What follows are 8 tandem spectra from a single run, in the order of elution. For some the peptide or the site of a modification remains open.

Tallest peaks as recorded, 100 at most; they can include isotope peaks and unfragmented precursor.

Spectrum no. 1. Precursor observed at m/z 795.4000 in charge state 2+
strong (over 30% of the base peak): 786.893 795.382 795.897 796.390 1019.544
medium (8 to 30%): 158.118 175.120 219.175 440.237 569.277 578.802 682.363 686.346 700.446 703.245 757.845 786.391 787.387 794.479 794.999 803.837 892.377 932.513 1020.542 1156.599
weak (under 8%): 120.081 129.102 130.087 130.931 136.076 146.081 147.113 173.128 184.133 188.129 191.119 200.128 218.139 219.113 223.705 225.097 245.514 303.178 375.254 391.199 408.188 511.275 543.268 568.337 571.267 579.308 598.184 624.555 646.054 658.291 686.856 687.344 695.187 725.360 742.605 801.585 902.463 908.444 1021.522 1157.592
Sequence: AFSQHSHLIEHQR
Est. probability: 99%
Other candidates: n/a
Share of listed intensity explained: 34%
Residues the ladder does not order: A1-F2, S3-Q4, H7-L8
Marked peaks:
120.081 → imm(F)
175.120 → y(1)
191.119 → a(2)
219.113 → b(2)
225.097 → int HS
303.178 → y(2)
440.237 → y(3)
543.268 → a(5)
569.277 → y(4)
571.267 → b(5)
578.802 → y(9)++
579.308 → y(9)++ isotope
658.291 → b(6)
682.363 → y(5)
686.346 → y(11)++
786.391 → precursor-H2O++
786.893 → precursor-NH3++
908.444 → b(8)
932.513 → y(7)
1019.544 → y(8)
1020.542 → y(8) isotope
1021.522 → b(9)
1156.599 → y(9)

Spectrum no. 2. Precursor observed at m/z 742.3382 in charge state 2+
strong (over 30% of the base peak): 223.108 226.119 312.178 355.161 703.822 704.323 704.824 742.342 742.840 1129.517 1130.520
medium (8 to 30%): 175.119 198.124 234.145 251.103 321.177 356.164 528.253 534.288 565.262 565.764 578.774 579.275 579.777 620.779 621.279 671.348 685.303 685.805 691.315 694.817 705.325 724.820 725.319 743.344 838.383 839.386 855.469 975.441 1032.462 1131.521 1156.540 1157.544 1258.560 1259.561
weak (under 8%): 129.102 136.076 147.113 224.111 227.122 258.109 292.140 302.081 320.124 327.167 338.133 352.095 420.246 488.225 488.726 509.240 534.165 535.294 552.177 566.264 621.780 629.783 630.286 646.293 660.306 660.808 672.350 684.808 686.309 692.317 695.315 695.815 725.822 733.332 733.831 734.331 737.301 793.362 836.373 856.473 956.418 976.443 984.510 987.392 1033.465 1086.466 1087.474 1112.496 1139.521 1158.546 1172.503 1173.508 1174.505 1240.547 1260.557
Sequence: PQEPGHFYSEHR
Est. probability: 99%
Other candidates: n/a
Share of listed intensity explained: 65%
Residues the ladder does not order: P1-Q2, S9-E10
Marked peaks:
136.076 → imm(Y)
175.119 → y(1)
198.124 → a(2)
223.108 → int YS-CO
224.111 → int YS-CO isotope
226.119 → b(2)
227.122 → b(2) isotope
251.103 → int YS
258.109 → int QE
292.140 → int PGH
312.178 → y(2)
327.167 → a(3)
338.133 → b(3)-NH3
355.161 → b(3)
356.164 → b(3) isotope
488.225 → y(7)++
488.726 → y(7)++ isotope
509.240 → b(5)
528.253 → y(4)
565.262 → y(9)++
565.764 → y(9)++ isotope
566.264 → y(9)++ 2nd isotope
620.779 → y(10)-H2O++
621.279 → y(10)-H2O++ isotope
621.780 → y(10)-H2O++ 2nd isotope
629.783 → y(10)++
630.286 → y(10)++ isotope
646.293 → b(6)
684.808 → y(11)-H2O++
685.303 → y(11)-NH3++
685.805 → y(11)-NH3++ isotope
686.309 → y(11)-NH3++ 2nd isotope
691.315 → y(5)
692.317 → y(5) isotope
733.332 → precursor-H2O++
733.831 → precursor-NH3++
734.331 → precursor-NH3++ isotope
742.342 → precursor++
742.840 → precursor++ isotope
743.344 → precursor++ 2nd isotope
793.362 → b(7)
838.383 → y(6)
839.386 → y(6) isotope
956.418 → b(8)
975.441 → y(7)
976.443 → y(7) isotope
1032.462 → y(8)
1033.465 → y(8) isotope
1112.496 → y(9)-NH3
1129.517 → y(9)
1130.520 → y(9) isotope
1131.521 → y(9) 2nd isotope
1172.503 → b(10)
1173.508 → b(10) isotope
1174.505 → b(10) 2nd isotope
1240.547 → y(10)-H2O
1258.560 → y(10)
1259.561 → y(10) isotope
1260.557 → y(10) 2nd isotope

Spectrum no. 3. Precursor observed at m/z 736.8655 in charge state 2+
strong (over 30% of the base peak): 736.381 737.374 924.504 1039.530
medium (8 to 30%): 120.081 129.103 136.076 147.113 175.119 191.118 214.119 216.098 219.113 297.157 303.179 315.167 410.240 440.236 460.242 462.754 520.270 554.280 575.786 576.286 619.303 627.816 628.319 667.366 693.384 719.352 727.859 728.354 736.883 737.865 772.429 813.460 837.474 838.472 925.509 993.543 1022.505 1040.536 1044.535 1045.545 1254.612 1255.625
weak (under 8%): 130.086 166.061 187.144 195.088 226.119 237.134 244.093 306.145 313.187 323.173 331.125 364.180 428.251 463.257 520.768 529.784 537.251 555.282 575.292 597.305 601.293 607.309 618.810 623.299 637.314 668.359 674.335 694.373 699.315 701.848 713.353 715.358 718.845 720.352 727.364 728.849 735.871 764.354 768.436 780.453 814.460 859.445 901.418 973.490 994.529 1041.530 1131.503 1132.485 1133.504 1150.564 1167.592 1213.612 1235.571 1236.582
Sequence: AFSQN(+0.98)SGLINHQR
Est. probability: 99%
Other candidates: n/a
Share of listed intensity explained: 50%
Residues the ladder does not order: A1-F2
Marked peaks:
120.081 → imm(F)
175.119 → y(1)
191.118 → a(2)
216.098 → int SQ
219.113 → b(2)
244.093 → int QN(+0.98)
303.179 → y(2)
306.145 → b(3)
331.125 → int SQN(+0.98)
440.236 → y(3)
462.754 → y(8)++
463.257 → y(8)++ isotope
520.270 → y(9)++
520.768 → y(9)++ isotope
537.251 → y(4)-NH3
554.280 → y(4)
555.282 → y(4) isotope
575.292 → y(10)-H2O++
575.786 → y(10)-NH3++
576.286 → y(10)-NH3++ isotope
618.810 → y(11)-H2O++
619.303 → y(11)-NH3++
627.816 → y(11)++
628.319 → y(11)++ isotope
667.366 → y(5)
727.859 → precursor-H2O++
728.354 → precursor-NH3++
728.849 → precursor-NH3++ isotope
780.453 → y(6)
837.474 → y(7)
838.472 → y(7) isotope
924.504 → y(8)
925.509 → y(8) isotope
1022.505 → y(9)-NH3
1039.530 → y(9)
1040.536 → y(9) isotope
1041.530 → y(9) 2nd isotope
1150.564 → y(10)-NH3
1167.592 → y(10)
1254.612 → y(11)
1255.625 → y(11) isotope

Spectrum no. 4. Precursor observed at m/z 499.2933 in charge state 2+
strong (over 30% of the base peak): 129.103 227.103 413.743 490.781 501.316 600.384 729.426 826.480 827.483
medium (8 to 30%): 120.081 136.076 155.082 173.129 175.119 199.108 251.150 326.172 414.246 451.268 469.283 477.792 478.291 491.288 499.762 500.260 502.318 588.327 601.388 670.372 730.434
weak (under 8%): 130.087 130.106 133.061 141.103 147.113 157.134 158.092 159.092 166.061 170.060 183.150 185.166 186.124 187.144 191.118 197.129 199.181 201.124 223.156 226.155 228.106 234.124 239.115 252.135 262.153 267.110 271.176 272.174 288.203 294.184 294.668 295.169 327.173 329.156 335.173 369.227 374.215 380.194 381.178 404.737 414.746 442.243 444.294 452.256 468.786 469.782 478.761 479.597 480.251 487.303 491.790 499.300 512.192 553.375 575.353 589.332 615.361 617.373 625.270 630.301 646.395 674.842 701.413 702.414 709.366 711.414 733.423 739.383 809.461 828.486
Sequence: (+43.01)-KPEVGGVIR
Est. probability: 99%
Other candidates: n/a
Share of listed intensity explained: 59%
Residues the ladder does not order: G6-V7
Marked peaks:
158.092 → y(1)-NH3
175.119 → y(1)
199.108 → int PE-CO
227.103 → int PE
228.106 → int PE isotope
251.150 → b(2)-H2O
252.135 → b(2)-NH3
271.176 → y(2)-NH3
288.203 → y(2)
326.172 → int PEV
327.173 → int PEV isotope
380.194 → b(3)-H2O
381.178 → b(3)-NH3
404.737 → y(8)-H2O++
413.743 → y(8)++
414.246 → y(8)++ isotope
414.746 → y(8)++ 2nd isotope
444.294 → y(4)
480.251 → b(4)-NH3
490.781 → precursor-NH3++
501.316 → y(5)
502.318 → y(5) isotope
600.384 → y(6)
601.388 → y(6) isotope
711.414 → y(7)-H2O
729.426 → y(7)
730.434 → y(7) isotope
826.480 → y(8)
827.483 → y(8) isotope
828.486 → y(8) 2nd isotope

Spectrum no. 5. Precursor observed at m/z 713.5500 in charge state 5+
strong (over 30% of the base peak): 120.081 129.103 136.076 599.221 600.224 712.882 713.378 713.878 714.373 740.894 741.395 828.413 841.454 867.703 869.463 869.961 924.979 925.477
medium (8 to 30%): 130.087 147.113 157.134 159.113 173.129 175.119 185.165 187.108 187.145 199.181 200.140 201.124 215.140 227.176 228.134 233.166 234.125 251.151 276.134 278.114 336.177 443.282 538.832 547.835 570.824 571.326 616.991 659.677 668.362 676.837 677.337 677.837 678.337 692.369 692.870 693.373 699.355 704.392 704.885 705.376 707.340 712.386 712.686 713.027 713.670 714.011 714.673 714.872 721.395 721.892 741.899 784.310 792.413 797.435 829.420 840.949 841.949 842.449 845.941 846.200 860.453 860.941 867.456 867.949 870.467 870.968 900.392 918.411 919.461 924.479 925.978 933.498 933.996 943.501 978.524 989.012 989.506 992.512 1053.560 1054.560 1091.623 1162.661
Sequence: QETSLSGSQYNINFQ(+0.98)QGPSISLHSGLHHRPDK
Est. probability: 60%
Other candidates: QETSLSGSQYNINFQQ(+0.98)GPSISLHSGLHHRPDK 10%; QETSLSGSQYN(+0.98)INFQQGPSISLHSGLHHRPDK 5%; QETSLSGSQYNIN(+0.98)FQQGPSISLHSGLHHRPDK 5%
Marked peaks (first sequence):
120.081 → imm(F)
129.103 → y(1)-H2O
130.087 → y(1)-NH3
136.076 → imm(Y)
147.113 → y(1)
692.369 → y(12)++
692.870 → y(12)++ isotope
693.373 → y(12)++ 2nd isotope
792.413 → y(14)++
828.413 → y(22)+++
840.949 → y(15)++
841.454 → y(15)++ isotope
841.949 → y(15)++ 2nd isotope
842.449 → y(15)++ 3rd isotope
860.453 → y(16)-H2O++
860.941 → y(16)-NH3++
869.463 → y(16)++
869.961 → y(16)++ isotope
870.467 → y(16)++ 2nd isotope
870.968 → y(16)++ 3rd isotope
900.392 → b(9)-H2O
918.411 → b(9)
924.479 → y(17)-H2O++
924.979 → y(17)-NH3++
925.477 → y(17)-NH3++ isotope
925.978 → y(17)-NH3++ 2nd isotope
933.498 → y(17)++
933.996 → y(17)++ isotope
989.012 → y(18)-H2O++
989.506 → y(18)-H2O++ isotope

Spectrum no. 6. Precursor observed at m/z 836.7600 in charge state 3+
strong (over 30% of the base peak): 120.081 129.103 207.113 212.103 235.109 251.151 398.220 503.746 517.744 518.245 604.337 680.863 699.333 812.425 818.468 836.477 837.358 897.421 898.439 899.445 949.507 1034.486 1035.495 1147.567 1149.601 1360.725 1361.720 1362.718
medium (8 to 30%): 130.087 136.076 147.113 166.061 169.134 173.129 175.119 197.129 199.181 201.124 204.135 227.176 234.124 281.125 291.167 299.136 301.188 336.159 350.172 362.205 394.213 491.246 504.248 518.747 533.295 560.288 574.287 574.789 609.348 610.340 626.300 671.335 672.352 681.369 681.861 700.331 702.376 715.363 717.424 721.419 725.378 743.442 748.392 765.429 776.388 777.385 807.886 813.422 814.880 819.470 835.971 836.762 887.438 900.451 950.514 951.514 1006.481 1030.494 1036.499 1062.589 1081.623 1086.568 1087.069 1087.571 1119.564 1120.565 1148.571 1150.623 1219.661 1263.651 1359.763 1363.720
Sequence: SFTPHQQAHIPNSIMTILEASGK isolated at M+1
Est. probability: 90%
Other candidates: n/a
Share of listed intensity explained: 60%
Residues the ladder does not order: S1-F2, P4-A8, N12-S13
Marked peaks:
120.081 → imm(F)
129.103 → y(1)-H2O
130.087 → y(1)-NH3
147.113 → y(1)
173.129 → int SI-CO
199.181 → int IL-CO
201.124 → int SI
204.135 → y(2)
207.113 → a(2)
212.103 → int PN
227.176 → int IL
235.109 → b(2)
251.151 → int HI
281.125 → int PNS-H2O
291.167 → y(3)
299.136 → int PNS
336.159 → b(3)
362.205 → y(4)
491.246 → y(5)
517.744 → b(9)++
518.245 → b(9)++ isotope
518.747 → b(9)++ 2nd isotope
574.287 → b(10)++
574.789 → b(10)++ isotope
604.337 → y(6)
672.352 → y(13)-NH3++
680.863 → y(13)++
681.369 → y(13)++ isotope
699.333 → int PHQQAH
700.331 → int PHQQAH isotope
717.424 → y(7)
818.468 → y(8)
819.470 → y(8) isotope
887.438 → b(16)-NH3++
897.421 → b(8)
949.507 → y(9)
950.514 → y(9) isotope
951.514 → y(9) 2nd isotope
1034.486 → b(9)
1035.495 → b(9) isotope
1036.499 → b(9) 2nd isotope
1062.589 → y(10)
1086.568 → y(20)++
1087.069 → y(20)++ isotope
1087.571 → y(20)++ 2nd isotope
1147.567 → b(10)
1148.571 → b(10) isotope
1263.651 → y(12)
1360.725 → y(13)
1361.720 → y(13) isotope
1362.718 → y(13) 2nd isotope
1363.720 → y(13) 3rd isotope

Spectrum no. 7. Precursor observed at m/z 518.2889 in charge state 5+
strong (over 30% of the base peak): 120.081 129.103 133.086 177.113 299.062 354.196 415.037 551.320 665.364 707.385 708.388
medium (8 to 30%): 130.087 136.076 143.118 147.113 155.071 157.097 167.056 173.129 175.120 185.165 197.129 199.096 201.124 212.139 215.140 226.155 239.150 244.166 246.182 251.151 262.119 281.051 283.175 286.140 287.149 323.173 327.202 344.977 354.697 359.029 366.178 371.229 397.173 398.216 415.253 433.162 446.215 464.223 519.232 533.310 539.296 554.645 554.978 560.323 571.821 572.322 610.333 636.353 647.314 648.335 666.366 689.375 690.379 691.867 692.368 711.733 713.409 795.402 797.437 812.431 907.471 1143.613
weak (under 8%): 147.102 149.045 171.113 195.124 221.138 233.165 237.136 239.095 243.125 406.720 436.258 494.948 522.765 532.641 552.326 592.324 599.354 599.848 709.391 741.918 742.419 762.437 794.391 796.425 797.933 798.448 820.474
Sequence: (+43.01)-IEGLDIHFIHVKPPQLPAGHTPK
Est. probability: 90%
Other candidates: n/a
Share of listed intensity explained: 39%
Residues the ladder does not order: G3-K12, P13-Q15, G19-T21
Marked peaks:
120.081 → imm(F)
129.103 → a(1)
130.087 → y(1)-NH3
147.113 → y(1)
157.097 → b(1)
226.155 → y(2)-H2O
244.166 → y(2)
286.140 → b(2)
323.173 → int PPQ
327.202 → y(3)-H2O
354.196 → y(7)++
354.697 → y(7)++ isotope
366.178 → int DIH
436.258 → int PPQL
533.310 → int PPQLP
539.296 → y(5)
571.821 → y(11)++
572.322 → y(11)++ isotope
592.324 → y(6)-H2O
610.333 → y(6)
689.375 → y(7)-H2O
690.379 → y(7)-H2O isotope
707.385 → y(7)
708.388 → y(7) isotope
709.391 → y(7) 2nd isotope
820.474 → y(8)

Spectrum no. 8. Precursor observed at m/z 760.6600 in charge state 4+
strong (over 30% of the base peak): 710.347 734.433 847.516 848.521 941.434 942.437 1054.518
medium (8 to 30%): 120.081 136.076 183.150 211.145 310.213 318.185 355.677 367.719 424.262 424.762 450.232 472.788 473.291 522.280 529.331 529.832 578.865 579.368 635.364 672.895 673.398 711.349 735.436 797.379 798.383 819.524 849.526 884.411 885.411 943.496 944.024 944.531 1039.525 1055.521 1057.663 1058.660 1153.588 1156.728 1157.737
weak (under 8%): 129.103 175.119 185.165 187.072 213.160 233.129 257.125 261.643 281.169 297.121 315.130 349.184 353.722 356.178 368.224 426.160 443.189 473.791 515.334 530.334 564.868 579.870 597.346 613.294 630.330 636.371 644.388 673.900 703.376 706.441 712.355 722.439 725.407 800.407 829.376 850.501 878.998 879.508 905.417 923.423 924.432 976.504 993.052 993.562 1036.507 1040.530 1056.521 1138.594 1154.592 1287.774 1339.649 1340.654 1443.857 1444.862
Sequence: RLHDLVLPLVMGVQQGEVLGSSPYTSSR isolated at M+1
Est. probability: 90%
Other candidates: n/a
Share of listed intensity explained: 88%
Residues the ladder does not order: R1-D4
Marked peaks:
136.076 → imm(Y)
175.119 → y(1)
183.150 → int LP-CO
185.165 → int LV-CO
187.072 → int GE
211.145 → int LP
213.160 → int LV
257.125 → int QQ
261.643 → b(4)++
297.121 → int QGE-H2O
310.213 → int VLP
315.130 → int QGE
318.185 → b(5)++
349.184 → y(3)
355.677 → y(6)++
356.178 → y(6)++ isotope
367.719 → b(6)++
368.224 → b(6)++ isotope
424.262 → b(7)++
424.762 → b(7)++ isotope
443.189 → int QQGE
450.232 → y(4)
472.788 → b(8)++
473.291 → b(8)++ isotope
473.791 → b(8)++ 2nd isotope
522.280 → b(4)
529.331 → b(9)++
529.832 → b(9)++ isotope
530.334 → b(9)++ 2nd isotope
578.865 → b(10)++
579.368 → b(10)++ isotope
579.870 → b(10)++ 2nd isotope
597.346 → int PLVMGV
613.294 → y(5)
635.364 → b(5)
636.371 → b(5) isotope
644.388 → b(11)++
672.895 → b(12)++
673.398 → b(12)++ isotope
673.900 → b(12)++ 2nd isotope
706.441 → a(6)
710.347 → y(6)
711.349 → y(6) isotope
712.355 → y(6) 2nd isotope
734.433 → b(6)
735.436 → b(6) isotope
797.379 → y(7)
798.383 → y(7) isotope
819.524 → a(7)
847.516 → b(7)
848.521 → b(7) isotope
849.526 → b(7) 2nd isotope
878.998 → b(16)++
884.411 → y(8)
885.411 → y(8) isotope
923.423 → y(9)-H2O
924.432 → y(9)-H2O isotope
941.434 → y(9)
942.437 → y(9) isotope
993.052 → b(18)++
993.562 → b(18)++ isotope
1036.507 → y(10)-H2O
1039.525 → y(20)-NH3++
1054.518 → y(10)
1055.521 → y(10) isotope
1056.521 → y(10) 2nd isotope
1057.663 → b(9)
1058.660 → b(9) isotope
1153.588 → y(11)
1154.592 → y(11) isotope
1156.728 → b(10)
1157.737 → b(10) isotope
1287.774 → b(11)
1339.649 → y(13)
1340.654 → y(13) isotope
1443.857 → b(13)
1444.862 → b(13) isotope

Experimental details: The sample under study is from Homo sapiens. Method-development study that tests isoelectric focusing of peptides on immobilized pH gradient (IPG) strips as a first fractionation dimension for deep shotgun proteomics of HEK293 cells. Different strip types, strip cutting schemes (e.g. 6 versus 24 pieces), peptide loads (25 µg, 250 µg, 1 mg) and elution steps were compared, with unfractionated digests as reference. Recorded for this sample: run type: fraction series; strain: HEK293; material: cells; dose: 250 µg peptide; fraction: 06. Digestion: trypsin. Fragmentation type: HCD.